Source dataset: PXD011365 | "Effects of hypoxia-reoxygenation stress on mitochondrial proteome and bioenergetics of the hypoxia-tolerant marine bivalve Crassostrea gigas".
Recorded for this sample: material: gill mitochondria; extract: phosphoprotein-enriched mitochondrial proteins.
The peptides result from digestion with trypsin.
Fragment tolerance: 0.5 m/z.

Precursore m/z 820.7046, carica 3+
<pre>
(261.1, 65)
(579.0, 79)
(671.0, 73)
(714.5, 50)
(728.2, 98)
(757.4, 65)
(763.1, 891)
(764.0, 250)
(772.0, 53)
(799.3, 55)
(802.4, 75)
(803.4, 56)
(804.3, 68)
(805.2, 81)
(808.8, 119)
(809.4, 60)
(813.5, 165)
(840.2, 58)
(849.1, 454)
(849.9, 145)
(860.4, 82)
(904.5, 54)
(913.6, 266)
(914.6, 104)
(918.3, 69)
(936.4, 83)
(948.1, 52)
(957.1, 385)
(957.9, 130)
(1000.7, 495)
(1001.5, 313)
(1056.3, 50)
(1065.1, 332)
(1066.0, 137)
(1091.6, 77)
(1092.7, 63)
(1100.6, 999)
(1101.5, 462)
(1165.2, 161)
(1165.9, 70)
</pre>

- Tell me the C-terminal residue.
  Lysine [K].

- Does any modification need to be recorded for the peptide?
  None.

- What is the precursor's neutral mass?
  The neutral mass is 2459.092 Da, from (m/z − 1.00728) × 3.

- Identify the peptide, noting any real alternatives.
  MEAESSEATPSPSPAKPQTEEEK
How sure: 99%

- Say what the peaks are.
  [(261.1, "b2"), (579.0, "y10(2+)"), (671.0, "y12(2+)"), (714.5, "y13(2+)"), (763.1, "y14(2+) or y6"), (804.3, "y15-18(2+)"), (813.5, "y15(2+)"), (849.1, "y16(2+)"), (860.4, "y7"), (913.6, "y17(2+) or b18(2+)"), (918.3, "b9-18"), (936.4, "b9"), (948.1, "y18-18(2+)"), (957.1, "y18(2+)"), (1000.7, "y19(2+)"), (1065.1, "y20(2+)"), (1091.6, "y21-18(2+)"), (1100.6, "y21(2+)"), (1165.2, "y22(2+)")]